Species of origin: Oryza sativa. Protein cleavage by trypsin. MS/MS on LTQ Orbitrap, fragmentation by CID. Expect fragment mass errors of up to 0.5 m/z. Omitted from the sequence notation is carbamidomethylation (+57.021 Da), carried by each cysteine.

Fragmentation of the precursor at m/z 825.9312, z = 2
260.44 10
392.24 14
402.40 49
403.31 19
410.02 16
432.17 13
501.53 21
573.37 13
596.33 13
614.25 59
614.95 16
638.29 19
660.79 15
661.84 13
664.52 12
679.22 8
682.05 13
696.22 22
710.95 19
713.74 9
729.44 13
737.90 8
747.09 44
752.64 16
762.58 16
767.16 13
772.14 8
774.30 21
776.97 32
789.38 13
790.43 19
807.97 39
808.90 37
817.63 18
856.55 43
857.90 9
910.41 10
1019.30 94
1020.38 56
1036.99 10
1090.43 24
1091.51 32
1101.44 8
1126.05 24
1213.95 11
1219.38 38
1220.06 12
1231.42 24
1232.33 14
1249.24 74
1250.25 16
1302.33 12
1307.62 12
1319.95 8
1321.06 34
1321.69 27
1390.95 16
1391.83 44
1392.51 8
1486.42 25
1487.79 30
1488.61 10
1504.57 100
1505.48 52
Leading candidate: SAWSEAYNQLVAAIK
Confidence in the match: very strong
Mods: none | Elemental formula: C75H115N19O23 | Matched intensity: 48% | Bonds covered: 8 of 14
Assignments: y4 (402.40) | y4 isotope (403.31) | b4 (432.17) | y6-H2O (596.33) | y6 (614.25) | y13++ (747.09) | y8 (856.55) | y9 (1019.30) | y9 isotope (1020.38) | y10 (1090.43) | y11 (1219.38) | b11-H2O (1231.42) | b11-H2O isotope (1232.33) | b11 (1249.24) | b11 isotope (1250.25) | b12-H2O (1302.33) | b14 (1504.57) | b14 isotope (1505.48)